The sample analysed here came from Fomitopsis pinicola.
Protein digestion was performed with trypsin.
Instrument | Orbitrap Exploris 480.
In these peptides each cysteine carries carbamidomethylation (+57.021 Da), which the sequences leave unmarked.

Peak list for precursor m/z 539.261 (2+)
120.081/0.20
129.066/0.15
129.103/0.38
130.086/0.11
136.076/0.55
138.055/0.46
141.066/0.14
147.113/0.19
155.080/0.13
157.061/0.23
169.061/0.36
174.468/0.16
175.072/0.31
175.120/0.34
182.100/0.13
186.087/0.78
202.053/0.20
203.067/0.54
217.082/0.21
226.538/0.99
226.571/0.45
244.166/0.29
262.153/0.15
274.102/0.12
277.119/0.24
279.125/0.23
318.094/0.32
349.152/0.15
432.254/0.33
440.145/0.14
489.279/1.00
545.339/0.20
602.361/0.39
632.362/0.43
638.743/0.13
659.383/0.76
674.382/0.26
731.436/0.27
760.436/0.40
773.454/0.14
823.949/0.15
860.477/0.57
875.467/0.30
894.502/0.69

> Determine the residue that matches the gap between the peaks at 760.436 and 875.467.
Delta = 115.031; match: aspartate (D) (residue mass 115.027).

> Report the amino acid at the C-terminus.
R (arginine).

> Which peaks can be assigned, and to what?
[(175.12, "y1"), (262.15, "y2"), (432.25, "y4"), (489.28, "y5"), (602.36, "y6"), (659.38, "y7"), (760.44, "y8"), (875.47, "y9"), (203.07, "b2"), (318.09, "b3"), (175.07, "a2"), (274.10, "int(DTG)")]

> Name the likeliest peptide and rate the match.
SDDTGLGGLSR
Match probability: 0.99

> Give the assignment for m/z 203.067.
m/z 203.067, ion b2, the first 2 residues (SD), charge 1+.

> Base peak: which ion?
Peak at m/z 489.279, assigned y5: the last 5 residues (GGLSR), charge 1+.